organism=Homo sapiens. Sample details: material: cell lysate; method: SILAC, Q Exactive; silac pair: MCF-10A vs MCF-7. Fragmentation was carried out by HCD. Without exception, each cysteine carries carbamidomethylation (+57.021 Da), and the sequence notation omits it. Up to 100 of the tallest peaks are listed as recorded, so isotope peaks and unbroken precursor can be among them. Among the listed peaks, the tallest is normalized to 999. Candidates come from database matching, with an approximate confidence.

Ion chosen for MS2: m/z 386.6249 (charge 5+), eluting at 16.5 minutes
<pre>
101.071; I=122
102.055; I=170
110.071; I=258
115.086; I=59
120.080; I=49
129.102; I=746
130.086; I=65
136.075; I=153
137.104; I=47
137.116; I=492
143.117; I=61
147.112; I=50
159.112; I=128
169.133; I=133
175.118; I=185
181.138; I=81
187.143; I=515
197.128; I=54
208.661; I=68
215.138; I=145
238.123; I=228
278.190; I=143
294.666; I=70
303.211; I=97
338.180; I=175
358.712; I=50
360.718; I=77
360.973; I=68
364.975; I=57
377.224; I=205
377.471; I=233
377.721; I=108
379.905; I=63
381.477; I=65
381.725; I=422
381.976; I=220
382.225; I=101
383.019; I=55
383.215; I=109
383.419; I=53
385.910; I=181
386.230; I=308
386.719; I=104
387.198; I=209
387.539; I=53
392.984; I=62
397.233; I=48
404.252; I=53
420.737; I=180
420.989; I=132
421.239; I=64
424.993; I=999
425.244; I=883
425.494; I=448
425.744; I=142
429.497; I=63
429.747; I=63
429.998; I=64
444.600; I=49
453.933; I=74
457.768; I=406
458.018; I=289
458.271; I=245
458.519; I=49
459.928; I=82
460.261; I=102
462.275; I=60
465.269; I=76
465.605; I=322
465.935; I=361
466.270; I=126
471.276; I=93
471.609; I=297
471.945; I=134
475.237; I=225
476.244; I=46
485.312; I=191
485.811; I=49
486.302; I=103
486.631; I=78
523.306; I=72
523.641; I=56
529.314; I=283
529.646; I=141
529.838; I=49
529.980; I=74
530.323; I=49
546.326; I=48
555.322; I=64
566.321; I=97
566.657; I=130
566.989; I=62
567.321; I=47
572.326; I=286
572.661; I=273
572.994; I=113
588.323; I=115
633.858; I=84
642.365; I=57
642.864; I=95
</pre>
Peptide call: TLEEKRKEKAKIHYR, confident, 99%
Mods: none
Chemical formula: C85H145N27O24
Cleavages seen: 8 of 14
Source protein: Large ribosomal subunit protein uL13 (RPL13A, P40429)
Protein positions: 155-169
Species: Homo sapiens
Stretches of unproven order: T1-L2, K5-A10
Interpreted peaks: 175.12 [y1 +R]; 338.18 [y2 +Y]; 475.24 [y3 +H]; 238.12 [y3²⁺]; 588.32 [y4 +I]; 294.67 [y4²⁺]; 358.71 [y5²⁺ +K]; 486.30 [y11³⁺]; 529.31 [y12³⁺ +E]; 572.33 [y13³⁺ +E]; 215.14 [b2 +TL]; 197.13 [b2-H2O]; 187.14 [a2]; 383.02 [parent-H2O⁵⁺]; 383.22 [parent-NH3⁵⁺]; 102.06 [immonium E]; 110.07 [immonium H]; 136.08 [immonium Y]; 383.42 [parent-NH3⁵⁺ 13C]; 476.24 [y3 13C]; 529.65 [y12³⁺ 13C]; 529.98 [y12³⁺ 13C2]; 572.66 [y13³⁺ 13C]; 572.99 [y13³⁺ 13C2]